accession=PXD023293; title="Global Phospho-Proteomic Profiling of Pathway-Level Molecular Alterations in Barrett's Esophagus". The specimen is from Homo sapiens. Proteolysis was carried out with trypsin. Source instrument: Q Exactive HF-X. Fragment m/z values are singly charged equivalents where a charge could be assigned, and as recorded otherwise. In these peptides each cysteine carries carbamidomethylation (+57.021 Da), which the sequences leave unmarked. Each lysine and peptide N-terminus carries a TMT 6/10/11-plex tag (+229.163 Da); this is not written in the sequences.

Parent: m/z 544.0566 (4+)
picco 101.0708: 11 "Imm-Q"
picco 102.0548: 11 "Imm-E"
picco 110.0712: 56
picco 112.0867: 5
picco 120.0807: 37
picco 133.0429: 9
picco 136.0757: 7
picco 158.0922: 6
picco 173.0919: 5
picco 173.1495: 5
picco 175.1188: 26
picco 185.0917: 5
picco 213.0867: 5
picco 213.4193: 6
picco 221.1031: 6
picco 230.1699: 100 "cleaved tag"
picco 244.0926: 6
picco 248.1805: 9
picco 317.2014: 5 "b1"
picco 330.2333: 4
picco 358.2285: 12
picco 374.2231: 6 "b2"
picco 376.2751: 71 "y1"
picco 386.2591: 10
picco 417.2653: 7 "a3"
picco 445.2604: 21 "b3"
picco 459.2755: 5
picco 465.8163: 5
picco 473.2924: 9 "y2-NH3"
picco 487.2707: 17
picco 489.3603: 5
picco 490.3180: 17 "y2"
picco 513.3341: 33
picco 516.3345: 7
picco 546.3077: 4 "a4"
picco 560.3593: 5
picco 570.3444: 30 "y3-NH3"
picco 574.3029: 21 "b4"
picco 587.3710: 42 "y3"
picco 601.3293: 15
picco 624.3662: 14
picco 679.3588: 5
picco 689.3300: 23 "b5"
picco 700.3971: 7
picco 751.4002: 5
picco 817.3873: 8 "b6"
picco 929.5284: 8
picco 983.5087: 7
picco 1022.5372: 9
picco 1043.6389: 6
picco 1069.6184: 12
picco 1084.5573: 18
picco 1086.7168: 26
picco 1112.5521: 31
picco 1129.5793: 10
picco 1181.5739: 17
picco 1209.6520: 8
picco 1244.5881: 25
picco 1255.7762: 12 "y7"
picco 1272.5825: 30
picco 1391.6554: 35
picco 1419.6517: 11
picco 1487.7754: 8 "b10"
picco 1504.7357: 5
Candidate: SGAEDQTPKDVPNK
Est. probability: 0.99
Modifications: only the fixed ones; Elemental formula: C85[13C]12H160N21[15N]3O31; Theoretical neutral mass: 2172.1995 Da; Protein match: Trans-Golgi network integral membrane protein 2 (TGOLN2, O43493); Position in protein: 196-209; Organism: Homo sapiens; Observed mass: 2172.197 Da